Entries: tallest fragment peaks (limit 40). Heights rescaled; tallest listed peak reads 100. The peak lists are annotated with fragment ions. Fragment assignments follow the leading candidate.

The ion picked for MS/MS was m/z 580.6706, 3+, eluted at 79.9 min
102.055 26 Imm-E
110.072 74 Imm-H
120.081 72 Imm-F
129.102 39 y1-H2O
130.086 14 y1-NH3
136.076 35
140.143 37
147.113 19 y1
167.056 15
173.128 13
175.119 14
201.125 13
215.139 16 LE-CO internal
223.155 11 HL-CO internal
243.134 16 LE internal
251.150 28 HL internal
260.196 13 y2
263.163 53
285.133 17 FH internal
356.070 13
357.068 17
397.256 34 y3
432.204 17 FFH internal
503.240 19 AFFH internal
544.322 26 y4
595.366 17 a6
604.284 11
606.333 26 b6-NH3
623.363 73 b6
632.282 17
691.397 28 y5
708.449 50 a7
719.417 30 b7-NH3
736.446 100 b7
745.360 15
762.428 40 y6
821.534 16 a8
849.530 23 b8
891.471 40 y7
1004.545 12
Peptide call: QLRPGALLEAFFHLK [near certain, 99%]
Precursor mass error: +1.0 ppm
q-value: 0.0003
Observed mass: 1738.990 Da
Order not fixed by the main ion series: Q1-A6

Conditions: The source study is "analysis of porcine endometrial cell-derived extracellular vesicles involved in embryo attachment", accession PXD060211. The sample under study is from Sus scrofa domesticus. Digestion protease: trypsin. Spectra from Q Exactive.